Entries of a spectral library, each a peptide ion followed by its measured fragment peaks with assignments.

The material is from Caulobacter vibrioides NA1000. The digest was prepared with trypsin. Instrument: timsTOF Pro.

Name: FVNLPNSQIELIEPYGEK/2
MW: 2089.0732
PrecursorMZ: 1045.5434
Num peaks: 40
247.145 9 b2
298.142 5
333.173 6 y3
355.197 7
361.186 81 b3
375.198 9
418.261 6
446.275 43 a4
474.270 56 b4
540.276 10 int. PNSQI
543.326 6
589.266 8
593.292 70 y5
704.320 10 y6-H2O
722.334 60 y6
835.418 13 y7
900.453 8 b8
910.980 5
911.470 6
920.003 7
948.503 6 y8
953.497 12
1013.532 10 b9
1028.534 6
1036.034 24
1037.961 6
1039.005 31
1077.543 7 y9
1144.665 6
1190.607 5
1616.813 40 y14
1729.881 14 y15
1843.947 30 y16
2070.871 10
2072.061 50
2075.875 11
2088.901 100
2091.916 42
2092.956 67
2093.130 99
Confidence: confident